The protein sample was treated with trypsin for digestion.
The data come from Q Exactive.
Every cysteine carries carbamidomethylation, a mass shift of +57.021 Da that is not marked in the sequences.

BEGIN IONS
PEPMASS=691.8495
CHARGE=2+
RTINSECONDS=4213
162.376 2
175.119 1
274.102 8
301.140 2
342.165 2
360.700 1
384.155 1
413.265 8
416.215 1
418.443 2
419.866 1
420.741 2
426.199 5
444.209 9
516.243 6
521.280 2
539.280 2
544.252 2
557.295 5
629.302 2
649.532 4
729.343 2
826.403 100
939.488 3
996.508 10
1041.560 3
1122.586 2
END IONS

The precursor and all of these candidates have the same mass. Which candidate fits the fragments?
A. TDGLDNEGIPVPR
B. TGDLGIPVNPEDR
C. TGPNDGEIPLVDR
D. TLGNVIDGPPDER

Answer: B (TGDLGIPVNPEDR). A count of matched b and y ions gives 3 for A, 9 for B, 1 for C and 2 for D.

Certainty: 99%
Fragment matches: 175.119 [y1], 274.102 [b3], 416.215 [a5], 426.199 [b5-H2O], 444.209 [b5], 516.243 [y4], 539.280 [b6-H2O], 557.295 [b6], 729.343 [y6], 826.403 [y7], 939.488 [y8], 996.508 [y9]